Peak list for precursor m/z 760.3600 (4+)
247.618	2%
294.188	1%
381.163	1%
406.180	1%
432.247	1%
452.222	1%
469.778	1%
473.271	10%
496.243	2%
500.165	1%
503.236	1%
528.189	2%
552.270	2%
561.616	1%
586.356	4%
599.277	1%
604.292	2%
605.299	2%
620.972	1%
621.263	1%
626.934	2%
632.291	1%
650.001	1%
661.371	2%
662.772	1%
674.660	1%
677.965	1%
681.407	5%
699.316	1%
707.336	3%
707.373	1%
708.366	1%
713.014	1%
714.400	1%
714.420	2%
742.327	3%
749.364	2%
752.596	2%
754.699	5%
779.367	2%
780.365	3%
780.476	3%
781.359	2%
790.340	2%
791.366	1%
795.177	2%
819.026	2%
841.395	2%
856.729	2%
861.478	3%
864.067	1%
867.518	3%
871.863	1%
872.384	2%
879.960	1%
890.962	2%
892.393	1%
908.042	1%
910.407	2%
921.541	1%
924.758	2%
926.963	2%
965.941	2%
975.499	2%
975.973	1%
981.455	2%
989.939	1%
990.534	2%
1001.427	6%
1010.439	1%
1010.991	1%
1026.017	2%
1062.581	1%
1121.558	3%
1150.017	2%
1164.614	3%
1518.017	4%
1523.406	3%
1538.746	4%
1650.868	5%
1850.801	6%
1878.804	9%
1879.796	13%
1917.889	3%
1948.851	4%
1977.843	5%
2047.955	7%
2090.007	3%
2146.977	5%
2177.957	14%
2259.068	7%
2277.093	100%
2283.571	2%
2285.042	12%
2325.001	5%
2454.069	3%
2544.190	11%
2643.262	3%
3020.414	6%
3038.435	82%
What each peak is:
y4: 473.271
y5 +L: 586.356
y6 +Q: 714.420
y7 +F: 861.478
y8 +E: 990.534
y15: 1917.889
y17 +TQ: 2146.977
y20 +HFL: 2544.190
y21 +V: 2643.262
b5: 632.291
b6 +F: 779.367
b9 +LTQ: 1121.558
b14: 1878.804
b14+++: 626.934
b15 +V: 1977.843
b17 +AE: 2177.957
b18 +F: 2325.001
b8-H2O: 975.499
b9-H2O++: 552.270
a14: 1850.801
precursor: 3038.435
b14 13C: 1879.796
Proposed sequence: [Glu->pyro-Glu]-EHFVHFLTQC[Carbamidomethyl]HC[Carbamidomethyl]YHVAEFQLPQTK - low

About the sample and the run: Sample organism: Mus musculus. The sample: material: bone marrow myeloma cells; treatment: immunoprecipitation with anti-YBX1 antibody; extract: YBX1 immunoprecipitate, in-gel trypsin digest. Digestion: trypsin. The mass spectrometer used was Q Exactive HF, with CID as the fragmentation method.